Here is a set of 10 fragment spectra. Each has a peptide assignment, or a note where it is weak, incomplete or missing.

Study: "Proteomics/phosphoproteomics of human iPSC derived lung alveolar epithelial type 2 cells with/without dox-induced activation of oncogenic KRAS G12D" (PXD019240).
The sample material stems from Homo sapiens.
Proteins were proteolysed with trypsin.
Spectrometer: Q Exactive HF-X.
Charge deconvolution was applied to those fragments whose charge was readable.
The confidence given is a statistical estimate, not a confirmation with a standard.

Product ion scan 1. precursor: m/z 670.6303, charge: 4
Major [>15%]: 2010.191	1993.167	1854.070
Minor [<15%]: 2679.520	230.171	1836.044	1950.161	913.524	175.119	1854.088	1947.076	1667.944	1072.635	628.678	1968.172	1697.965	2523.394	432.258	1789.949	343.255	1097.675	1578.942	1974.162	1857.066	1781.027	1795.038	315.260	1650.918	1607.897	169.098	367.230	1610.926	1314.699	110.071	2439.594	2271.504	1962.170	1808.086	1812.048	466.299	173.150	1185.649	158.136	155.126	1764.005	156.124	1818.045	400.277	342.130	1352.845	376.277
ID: (+229.16)-HVLEDSPAGK(+229.16)N(+0.98)GTLK(+229.16)PGDR [fair, 65%]; alternatively another sequence or form [speculative, 35%]
Fragment annotation:
imm. H: 110.07
y1: 175.12
tag ion: 230.17
b1: 367.23
b2: 466.30
y8: 1072.64
b11: 1607.90
y14: 1857.07
parent: 2679.52

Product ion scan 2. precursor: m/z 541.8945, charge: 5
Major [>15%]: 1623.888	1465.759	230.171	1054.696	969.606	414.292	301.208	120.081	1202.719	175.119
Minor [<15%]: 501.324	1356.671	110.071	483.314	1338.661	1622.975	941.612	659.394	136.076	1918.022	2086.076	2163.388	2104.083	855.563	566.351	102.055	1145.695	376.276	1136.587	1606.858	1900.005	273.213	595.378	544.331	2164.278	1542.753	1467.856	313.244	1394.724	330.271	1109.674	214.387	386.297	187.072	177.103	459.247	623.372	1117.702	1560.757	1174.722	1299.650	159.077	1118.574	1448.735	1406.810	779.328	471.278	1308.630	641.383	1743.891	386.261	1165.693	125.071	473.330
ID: (+229.16)-ALSTGEK(+229.16)GFGYK(+229.16)GSC(+57.02)FH(+15.99)R [tentative, 40%]; alternatively another sequence or form [tentative, 60%]
Fragment annotation:
imm. E: 102.06
imm. H: 110.07
imm. F: 120.08
imm. Y: 136.08
y1: 175.12
tag ion: 230.17
a1: 273.21
b1: 301.21
a2: 386.30
b2: 414.29
a3: 473.33
b3-H2O: 483.31
b3: 501.32
internal GEK(+229.16): 544.33
b5-H2O: 641.38
b5: 659.39
y6: 779.33
a7: 1117.70
y7-H2O: 1118.57
y7: 1136.59
b7: 1145.70
a8: 1174.72
b8: 1202.72
y8: 1299.65
y9-H2O: 1338.66
y9: 1356.67
b10: 1406.81
y11-H2O: 1542.75
y11: 1560.76
y12-H2O: 1900.01
y12: 1918.02
y14-H2O: 2086.08
y14: 2104.08

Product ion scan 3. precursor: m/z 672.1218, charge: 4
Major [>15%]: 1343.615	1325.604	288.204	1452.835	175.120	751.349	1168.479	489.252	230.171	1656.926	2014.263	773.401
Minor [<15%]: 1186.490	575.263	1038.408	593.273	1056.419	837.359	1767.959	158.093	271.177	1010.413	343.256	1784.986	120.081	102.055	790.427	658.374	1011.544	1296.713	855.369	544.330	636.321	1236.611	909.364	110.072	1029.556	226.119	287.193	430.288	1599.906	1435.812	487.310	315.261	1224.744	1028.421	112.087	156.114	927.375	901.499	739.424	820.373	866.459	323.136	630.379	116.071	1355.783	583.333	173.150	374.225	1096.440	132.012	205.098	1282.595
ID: ISGGNDK(+229.16)QGFPMK(+229.16)QGVLTHGR [good, 90%]
Elemental formula: C111[13C]8H195N33[15N]2O33S
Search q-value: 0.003
Fragment annotation:
imm. H: 110.07
imm. R-NH3: 112.09
imm. F: 120.08
y1-NH3: 158.09
y1: 175.12
tag ion: 230.17
y5: 583.33
internal DK(+229.16)QG: 658.37
y7: 739.42
b7: 901.50
b8-H2O: 1011.54
b8: 1029.56
y9: 1224.74
y10: 1355.78
y11-NH3: 1435.81
y11: 1452.84
y12: 1599.91
y13: 1656.93
y14-NH3: 1767.96
y14: 1784.99

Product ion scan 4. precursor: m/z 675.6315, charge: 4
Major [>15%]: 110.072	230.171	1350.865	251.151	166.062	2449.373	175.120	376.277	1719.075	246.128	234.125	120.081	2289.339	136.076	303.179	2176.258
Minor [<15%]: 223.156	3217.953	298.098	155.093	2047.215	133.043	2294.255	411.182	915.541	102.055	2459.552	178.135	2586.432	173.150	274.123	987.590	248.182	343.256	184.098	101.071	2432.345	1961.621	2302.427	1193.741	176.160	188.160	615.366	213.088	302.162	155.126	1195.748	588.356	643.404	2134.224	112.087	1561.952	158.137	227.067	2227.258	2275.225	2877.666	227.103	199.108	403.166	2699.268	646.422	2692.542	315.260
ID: IHC(+57.02)LENVDK(+229.16)ALQFLK(+229.16)EQR [good, 90%]
Elemental formula: C114[13C]8H201N31[15N]2O33S
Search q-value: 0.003
Fragment annotation:
imm. Q: 101.07
imm. E: 102.06
imm. H: 110.07
imm. R-NH3: 112.09
imm. F: 120.08
imm. C(cam): 133.04
y1: 175.12
a2: 223.16
tag ion: 230.17
b2: 251.15
y2: 303.18
internal C(+57.02)LE: 403.17
b3: 411.18
internal K(+229.16)EQ: 615.37
internal VDK(+229.16)A: 643.40
y10: 1719.08
y13: 2047.22
y14: 2176.26
y15: 2289.34
y16-NH3: 2432.35
y16: 2449.37
y17: 2586.43

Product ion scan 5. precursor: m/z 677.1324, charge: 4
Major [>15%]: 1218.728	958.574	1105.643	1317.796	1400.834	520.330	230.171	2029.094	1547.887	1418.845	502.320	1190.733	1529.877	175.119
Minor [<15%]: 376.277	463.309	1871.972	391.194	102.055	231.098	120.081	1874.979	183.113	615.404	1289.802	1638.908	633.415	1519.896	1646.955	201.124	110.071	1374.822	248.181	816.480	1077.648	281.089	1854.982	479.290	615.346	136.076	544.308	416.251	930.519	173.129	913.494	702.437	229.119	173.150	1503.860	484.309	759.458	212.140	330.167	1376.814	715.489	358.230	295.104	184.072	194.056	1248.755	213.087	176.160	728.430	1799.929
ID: (+229.16)-QK(+229.16)GADFLVTEVENGGS(-18.01)LGSK(+229.16) [good, 85%]; alternatively another sequence or form [speculative, 15%]
Elemental formula: C111[13C]12H200N27[15N]3O37
Fragment annotation:
imm. E: 102.06
imm. F: 120.08
internal VT-CO: 173.13
internal S(-18.01)L: 183.11
internal GGS(-18.01): 184.07
internal VT: 201.12
internal TE-H2O: 213.09
internal EV: 229.12
tag ion: 230.17
internal TE: 231.10
internal VTE: 330.17
b1: 358.23
y1: 376.28
y2: 463.31
y3-H2O: 502.32
y3: 520.33
y4-H2O: 615.40
y4: 633.42
y5: 702.44
b2: 715.49
y6: 759.46
y7: 816.48
y8-NH3: 913.49
y8: 930.52
b5: 958.57
a6: 1077.65
b6: 1105.64
a7: 1190.73
b7: 1218.73
a8: 1289.80
b8: 1317.80
b9-H2O: 1400.83
b9: 1418.85
a10: 1519.90
b10-H2O: 1529.88
b10: 1547.89
b11: 1646.96

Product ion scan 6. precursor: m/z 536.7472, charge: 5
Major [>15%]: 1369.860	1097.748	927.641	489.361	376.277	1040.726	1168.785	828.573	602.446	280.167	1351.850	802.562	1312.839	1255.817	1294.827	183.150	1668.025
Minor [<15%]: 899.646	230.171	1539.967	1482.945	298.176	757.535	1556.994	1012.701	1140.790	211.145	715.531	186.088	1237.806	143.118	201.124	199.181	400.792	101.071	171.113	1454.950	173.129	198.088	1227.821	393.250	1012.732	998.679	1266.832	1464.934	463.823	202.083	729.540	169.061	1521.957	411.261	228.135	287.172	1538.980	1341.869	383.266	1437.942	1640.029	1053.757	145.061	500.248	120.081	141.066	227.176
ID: (+229.16)-AK(+229.16)VAVLGASGGIGQPLSLLLK(+229.16) [firm, 99%]
Elemental formula: C115[13C]12H222N27[15N]3O31
Specificity: one end was not made by the enzyme
Fragment annotation:
imm. Q: 101.07
internal VA-CO: 143.12
internal SG: 145.06
internal VA: 171.11
internal LS-CO: 173.13
internal PL-CO: 183.15
internal GQ: 186.09
internal LL-CO: 199.18
internal LS: 201.12
internal SGG: 202.08
internal PL: 211.15
internal LL: 227.18
internal GGI: 228.14
tag ion: 230.17
internal PLS-H2O: 280.17
internal PLS: 298.18
y1: 376.28
internal VAVL: 383.27
internal PLSL: 411.26
y2: 489.36
y3: 602.45
y4: 715.53
a3: 729.54
b3: 757.54
y5: 802.56
b4: 828.57
a5: 899.65
b5: 927.64
y7: 1012.70
a6: 1012.73
b6: 1040.73
b7: 1097.75
a8: 1140.79
b8: 1168.79
a9: 1227.82
b9-H2O: 1237.81
b9: 1255.82
b10-H2O: 1294.83
b10: 1312.84
a11: 1341.87
b11-H2O: 1351.85
b11: 1369.86
a12: 1454.95
b12-H2O: 1464.93
b12: 1482.95
b13-H2O: 1521.96
b13: 1539.97
a14: 1640.03
b14: 1668.03

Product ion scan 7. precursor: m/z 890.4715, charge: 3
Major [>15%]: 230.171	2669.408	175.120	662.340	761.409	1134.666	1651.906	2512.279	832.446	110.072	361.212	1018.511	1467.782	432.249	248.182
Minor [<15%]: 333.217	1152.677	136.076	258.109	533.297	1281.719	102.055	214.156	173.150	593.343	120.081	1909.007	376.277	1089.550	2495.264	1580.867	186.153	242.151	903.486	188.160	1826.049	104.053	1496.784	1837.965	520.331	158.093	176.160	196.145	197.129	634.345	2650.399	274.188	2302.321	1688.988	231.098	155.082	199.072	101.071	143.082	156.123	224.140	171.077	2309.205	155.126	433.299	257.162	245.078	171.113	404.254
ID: (+229.16)-MATEVAADALGEEW(+15.99)K(+229.16)GYVVR [good, 90%]
Elemental formula: C113[13C]8H191N27[15N]2O36S
Fragment annotation:
imm. E: 102.06
imm. M: 104.05
imm. Y: 136.08
internal AA: 143.08
y1-NH3: 158.09
internal VA: 171.11
y1: 175.12
tag ion: 230.17
internal TE: 231.10
internal VAA: 242.15
y2-NH3: 257.16
internal AAD: 258.11
y2: 274.19
a1: 333.22
b1: 361.21
a2: 404.25
b2: 432.25
b3: 533.30
y5: 593.34
a4: 634.35
b4: 662.34
b5: 761.41
b6: 832.45
b7: 903.49
b8: 1018.51
b9: 1089.55
y7: 1152.68
y8: 1281.72
y10: 1467.78
y11: 1580.87
y12: 1651.91
y14: 1837.97
y15: 1909.01
y19: 2309.21
parent: 2669.41

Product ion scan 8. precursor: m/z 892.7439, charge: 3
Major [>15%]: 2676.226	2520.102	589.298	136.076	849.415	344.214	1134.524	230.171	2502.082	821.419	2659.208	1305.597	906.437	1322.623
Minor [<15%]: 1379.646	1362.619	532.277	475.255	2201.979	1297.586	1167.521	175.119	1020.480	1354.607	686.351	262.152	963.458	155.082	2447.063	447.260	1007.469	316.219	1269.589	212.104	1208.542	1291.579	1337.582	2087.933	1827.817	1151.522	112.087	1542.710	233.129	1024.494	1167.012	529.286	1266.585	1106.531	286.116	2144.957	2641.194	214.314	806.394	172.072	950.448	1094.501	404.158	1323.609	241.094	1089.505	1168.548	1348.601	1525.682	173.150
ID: (+229.16)-NMGGPYGGGNYGPGGSGGSGGYGGR(+14.02)SR [good, 85%]; alternatively another sequence or form [speculative, 15%]
Elemental formula: C108[13C]4H167N36[15N]O38S
Fragment annotation:
imm. R-NH3: 112.09
imm. Y: 136.08
internal GP: 155.08
internal GN: 172.07
y1: 175.12
internal GGP: 212.10
tag ion: 230.17
y2: 262.15
internal GGGN: 286.12
a1: 316.22
b1: 344.21
a2: 447.26
b2: 475.26
y5-NH3: 529.29
b3: 532.28
b4: 589.30
b5: 686.35
y8-NH3: 806.39
a6: 821.42
b6: 849.42
b7: 906.44
y10-NH3: 950.45
b8: 963.46
y11-NH3: 1007.47
b9: 1020.48
y11: 1024.49
y12-NH3: 1094.50
a10: 1106.53
b10: 1134.52
y13-NH3: 1151.52
y26++: 1167.01
y26++ M+1: 1167.52
y13: 1168.55
y14-NH3: 1208.54
a11: 1269.59
b11: 1297.59
y15-NH3: 1305.60
y15: 1322.62
b12-NH3: 1337.58
b12: 1354.61
y16-NH3: 1362.62
y16: 1379.65
y17-NH3: 1525.68
y17: 1542.71
y21: 1827.82
y23: 2087.93
y24: 2144.96
y25: 2201.98
parent: 2676.23

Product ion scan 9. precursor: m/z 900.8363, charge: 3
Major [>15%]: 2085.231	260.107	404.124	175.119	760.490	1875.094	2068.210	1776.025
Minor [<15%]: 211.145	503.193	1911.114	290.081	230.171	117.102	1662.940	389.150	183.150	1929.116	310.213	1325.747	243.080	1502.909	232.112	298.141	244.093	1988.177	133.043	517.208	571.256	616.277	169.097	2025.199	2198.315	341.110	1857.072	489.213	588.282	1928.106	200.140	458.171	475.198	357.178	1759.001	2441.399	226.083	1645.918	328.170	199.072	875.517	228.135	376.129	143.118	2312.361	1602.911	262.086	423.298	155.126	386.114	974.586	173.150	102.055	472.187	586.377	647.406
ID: VC(+57.02)ENIPIVLC(+57.02)GNK(+229.16)VDIK(+229.16)DR [firm, 99%]
Elemental formula: C111[13C]8H204N30[15N]2O34S2
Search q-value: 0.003
Fragment annotation:
imm. E: 102.06
imm. C(cam): 133.04
y1: 175.12
internal IP-CO: 183.15
internal NI-CO: 200.14
internal IP: 211.15
internal EN-H2O: 226.08
internal NI: 228.14
tag ion: 230.17
a2: 232.11
internal EN: 244.09
b2: 260.11
internal C(+57.02)E-CO: 262.09
internal C(+57.02)E: 290.08
internal PIV: 310.21
internal ENI: 357.18
internal C(+57.02)EN-H2O: 386.11
b3: 389.15
internal C(+57.02)EN: 404.12
internal IPIV: 423.30
a4: 475.20
b4: 503.19
internal C(+57.02)ENI: 517.21
internal DIK(+229.16): 586.38
a5: 588.28
b5: 616.28
y3: 647.41
y4: 760.49
y5: 875.52
y6: 974.59
y9: 1502.91
y10-NH3: 1645.92
y10: 1662.94
y11-NH3: 1759.00
y11: 1776.03
y12-H2O: 1857.07
y12: 1875.09
y13: 1988.18
y14-NH3: 2068.21
y14: 2085.23
y15: 2198.32
y16: 2312.36
y17: 2441.40

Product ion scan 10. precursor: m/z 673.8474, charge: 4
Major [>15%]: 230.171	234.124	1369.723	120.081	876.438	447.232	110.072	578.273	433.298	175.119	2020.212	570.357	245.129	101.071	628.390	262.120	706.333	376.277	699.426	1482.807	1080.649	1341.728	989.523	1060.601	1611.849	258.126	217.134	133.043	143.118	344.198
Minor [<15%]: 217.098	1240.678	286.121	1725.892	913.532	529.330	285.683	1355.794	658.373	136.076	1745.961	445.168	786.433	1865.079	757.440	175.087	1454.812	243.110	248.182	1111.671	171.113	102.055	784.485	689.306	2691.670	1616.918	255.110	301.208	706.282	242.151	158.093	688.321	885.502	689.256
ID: NFSDNQLQEGK(+229.16)NVIGLQMGTNR [good, 90%]
Elemental formula: C110[13C]4H187N34[15N]O38S
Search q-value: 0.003
Fragment annotation:
imm. Q: 101.07
imm. E: 102.06
imm. F: 120.08
y1-NH3: 158.09
y1: 175.12
tag ion: 230.17
a2: 234.12
b2: 262.12
internal SDNQ: 445.17
y4: 447.23
internal GK(+229.16)N: 529.33
y5: 578.27
internal EGK(+229.16)N: 658.37
y6-H2O: 688.32
b6-NH3: 689.26
y6-NH3: 689.31
b6: 706.28
y6: 706.33
y8: 876.44
y9: 989.52
y13: 1616.92
y14: 1745.96